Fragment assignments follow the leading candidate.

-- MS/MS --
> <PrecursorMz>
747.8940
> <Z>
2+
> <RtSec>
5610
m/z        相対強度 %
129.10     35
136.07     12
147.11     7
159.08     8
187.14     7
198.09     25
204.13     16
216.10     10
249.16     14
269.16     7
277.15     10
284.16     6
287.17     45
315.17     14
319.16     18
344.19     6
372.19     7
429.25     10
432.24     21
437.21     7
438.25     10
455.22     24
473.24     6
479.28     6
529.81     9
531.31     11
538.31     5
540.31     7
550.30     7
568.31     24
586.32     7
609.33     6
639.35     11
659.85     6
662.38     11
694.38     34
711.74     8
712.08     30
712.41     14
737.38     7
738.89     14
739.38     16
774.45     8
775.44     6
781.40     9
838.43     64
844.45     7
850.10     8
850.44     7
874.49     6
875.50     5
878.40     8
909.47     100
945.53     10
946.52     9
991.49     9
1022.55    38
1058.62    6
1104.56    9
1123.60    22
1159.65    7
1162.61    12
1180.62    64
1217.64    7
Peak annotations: 147.11 y1, 204.13 y2, 319.16 y3, 432.24 y4, 531.31 y5, 694.38 y6, 781.40 y7, 838.43 y8, 909.47 y9, 1022.55 y10, 1123.60 y11, 1180.62 y12, 159.08 b2, 216.10 b3, 315.17 b4, 372.19 b5, 473.24 b6, 586.32 b7, 129.10 y1-H2O, 1162.61 y12-H2O, 659.85 y14-H2O++, 198.09 b3-H2O, 455.22 b6-H2O, 568.31 b7-H2O, 639.35 b8-H2O, 287.17 a4, 344.19 a5, 738.89 parent-H2O++, 739.38 parent-NH3++, 136.07 imm. Y
Ranked matches: {"ASGVGTIAGSYVLDGK": 0.99}
PTMs: none; Monoisotopic mass: 1493.7726 Da; Cleavages seen: 14 of 15; Observed mass: 1493.773 Da; Residues whose order the peaks leave open: A1-S2

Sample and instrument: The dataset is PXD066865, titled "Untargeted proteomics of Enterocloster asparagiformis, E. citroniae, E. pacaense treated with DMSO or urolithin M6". The digestion used trypsin. Which instrument? Orbitrap Fusion.